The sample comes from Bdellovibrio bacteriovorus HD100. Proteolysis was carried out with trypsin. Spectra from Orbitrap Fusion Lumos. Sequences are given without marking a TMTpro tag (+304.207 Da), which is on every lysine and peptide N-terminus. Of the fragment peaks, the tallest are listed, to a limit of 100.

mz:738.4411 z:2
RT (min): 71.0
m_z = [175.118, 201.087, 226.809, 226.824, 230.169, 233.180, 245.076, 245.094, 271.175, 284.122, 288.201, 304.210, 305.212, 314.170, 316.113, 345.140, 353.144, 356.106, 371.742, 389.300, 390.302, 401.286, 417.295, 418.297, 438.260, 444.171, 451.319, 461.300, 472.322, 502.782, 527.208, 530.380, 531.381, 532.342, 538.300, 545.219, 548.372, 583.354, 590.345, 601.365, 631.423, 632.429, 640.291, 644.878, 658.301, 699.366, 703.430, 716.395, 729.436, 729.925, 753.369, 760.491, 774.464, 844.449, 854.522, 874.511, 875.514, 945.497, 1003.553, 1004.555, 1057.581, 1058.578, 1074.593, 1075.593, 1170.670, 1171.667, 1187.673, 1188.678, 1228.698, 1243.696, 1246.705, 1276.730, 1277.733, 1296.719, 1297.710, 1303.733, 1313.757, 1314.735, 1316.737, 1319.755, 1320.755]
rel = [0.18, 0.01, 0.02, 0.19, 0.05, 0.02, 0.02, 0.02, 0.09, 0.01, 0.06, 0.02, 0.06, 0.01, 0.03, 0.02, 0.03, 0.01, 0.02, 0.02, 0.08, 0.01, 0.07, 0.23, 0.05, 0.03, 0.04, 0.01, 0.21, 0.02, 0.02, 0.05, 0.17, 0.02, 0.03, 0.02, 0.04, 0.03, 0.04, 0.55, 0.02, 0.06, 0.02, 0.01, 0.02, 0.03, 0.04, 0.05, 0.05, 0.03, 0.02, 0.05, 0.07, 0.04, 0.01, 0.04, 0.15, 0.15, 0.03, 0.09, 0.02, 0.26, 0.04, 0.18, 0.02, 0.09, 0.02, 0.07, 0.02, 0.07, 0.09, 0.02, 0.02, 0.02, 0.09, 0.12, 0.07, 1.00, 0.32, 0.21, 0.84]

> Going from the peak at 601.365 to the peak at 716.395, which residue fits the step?
That is a gap of 115.030, so it matches aspartate (D) (residue mass 115.027).

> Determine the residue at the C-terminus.
Residue: arginine (R).

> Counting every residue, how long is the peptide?
The peptide is 10 residues long.

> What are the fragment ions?
175.118: y1 +R
288.201: y2 +L
401.286: y3 +I
472.322: y4 +A
601.365: y5 +E
716.395: y6 +D
844.449: y7 +Q
945.497: y8 +T
1058.578: y9 +I
418.297: b1 +L
531.381: b2 +I
632.429: b3 +T
760.491: b4 +Q
875.514: b5 +D
1004.555: b6 +E
1075.593: b7 +A
1188.678: b8 +I
271.175: y2-NH3
583.354: y5-H2O
699.366: y6-NH3
1057.581: b7-H2O
1170.670: b8-H2O
390.302: a1
729.436: parent-H2O^2+
729.925: parent-NH3^2+
201.087: internal EA
245.076: internal DE
314.170: internal EAI
316.113: internal DEA
345.140: internal TQD
444.171: internal QDEA
305.212: tag ion

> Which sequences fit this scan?
LITQDEAILR, probability 99%

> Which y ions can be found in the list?
y1, y2, y3, y4, y5, y6, y7, y8 and y9.

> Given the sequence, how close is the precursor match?
A theoretical m/z of 738.4413 puts the error at -0.2 ppm.